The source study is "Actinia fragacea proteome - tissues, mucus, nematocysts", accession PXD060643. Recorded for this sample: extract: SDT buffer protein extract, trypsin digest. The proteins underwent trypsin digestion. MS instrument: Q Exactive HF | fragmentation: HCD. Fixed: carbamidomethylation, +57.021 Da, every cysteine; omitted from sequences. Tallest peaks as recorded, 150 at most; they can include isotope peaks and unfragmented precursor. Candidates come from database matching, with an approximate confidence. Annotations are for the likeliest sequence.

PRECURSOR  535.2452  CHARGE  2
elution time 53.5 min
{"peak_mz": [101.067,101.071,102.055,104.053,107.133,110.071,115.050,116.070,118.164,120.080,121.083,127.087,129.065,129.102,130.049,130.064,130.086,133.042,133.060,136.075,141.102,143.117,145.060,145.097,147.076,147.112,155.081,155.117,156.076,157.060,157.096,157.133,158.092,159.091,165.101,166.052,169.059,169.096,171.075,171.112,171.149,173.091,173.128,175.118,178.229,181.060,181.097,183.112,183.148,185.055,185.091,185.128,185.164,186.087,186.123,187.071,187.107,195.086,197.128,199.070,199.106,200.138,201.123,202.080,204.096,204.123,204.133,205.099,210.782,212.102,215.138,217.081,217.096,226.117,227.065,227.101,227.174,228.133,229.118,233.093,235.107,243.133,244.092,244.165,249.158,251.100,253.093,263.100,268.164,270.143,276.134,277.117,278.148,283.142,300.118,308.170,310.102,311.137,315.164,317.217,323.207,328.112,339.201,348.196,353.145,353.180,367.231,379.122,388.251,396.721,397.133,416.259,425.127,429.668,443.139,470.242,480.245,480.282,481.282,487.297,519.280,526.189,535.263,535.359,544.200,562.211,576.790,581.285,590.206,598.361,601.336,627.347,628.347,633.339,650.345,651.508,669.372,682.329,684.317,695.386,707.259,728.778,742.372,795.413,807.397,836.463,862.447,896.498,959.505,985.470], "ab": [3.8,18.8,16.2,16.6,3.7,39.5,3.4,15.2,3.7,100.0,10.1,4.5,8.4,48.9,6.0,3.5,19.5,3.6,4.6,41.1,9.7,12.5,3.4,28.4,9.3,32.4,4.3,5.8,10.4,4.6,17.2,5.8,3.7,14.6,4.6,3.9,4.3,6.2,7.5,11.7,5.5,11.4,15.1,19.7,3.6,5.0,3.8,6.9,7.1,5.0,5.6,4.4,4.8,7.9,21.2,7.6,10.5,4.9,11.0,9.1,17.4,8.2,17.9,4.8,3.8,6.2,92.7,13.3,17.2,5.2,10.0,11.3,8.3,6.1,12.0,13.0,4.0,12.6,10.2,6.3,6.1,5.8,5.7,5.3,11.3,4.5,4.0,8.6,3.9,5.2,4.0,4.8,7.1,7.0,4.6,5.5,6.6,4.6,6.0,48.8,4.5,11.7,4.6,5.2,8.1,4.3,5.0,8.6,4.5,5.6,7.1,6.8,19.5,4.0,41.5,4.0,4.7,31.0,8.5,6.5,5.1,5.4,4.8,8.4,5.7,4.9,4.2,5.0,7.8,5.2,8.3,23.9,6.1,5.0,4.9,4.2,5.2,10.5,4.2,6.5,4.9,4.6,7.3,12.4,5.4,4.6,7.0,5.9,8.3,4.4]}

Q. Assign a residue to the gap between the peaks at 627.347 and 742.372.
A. The spacing comes out at 115.025. That corresponds to aspartate (D), residue mass 115.027.

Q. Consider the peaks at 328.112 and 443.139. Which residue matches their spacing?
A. Subtraction gives 115.027, which matches the residue mass of aspartate (D) (115.027).

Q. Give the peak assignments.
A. y1 +K at 147.112, y2 +G at 204.133, y3 +L at 317.217, y4 +Y at 480.282, y5 +F at 627.347, y6 +D at 742.372, b2 +[Gln->pyro-Glu]-QD at 227.065, b3 +T at 328.112, b4 +D at 443.139, b5 +F at 590.206, y1-H2O at 129.102, y1-NH3 at 130.086, y2-H2O at 186.123, y2-NH3 at 187.107, b3-H2O at 310.102, b4-H2O at 425.127, a2 at 199.070, a3 at 300.118, a5 at 562.211, Imm-Q at 101.071, Imm-F at 120.080, Imm-Y at 136.075, Imm-F 13C at 121.083, y4 13C at 481.282, y5 13C at 628.347

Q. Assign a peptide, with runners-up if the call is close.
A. [Gln->pyro-Glu]-QDTDFYLGK
Conf.: almost certain, 99%

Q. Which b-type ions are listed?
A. b2, b3, b4 and b5.

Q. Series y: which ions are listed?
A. y1, y2, y3, y4, y5 and y6.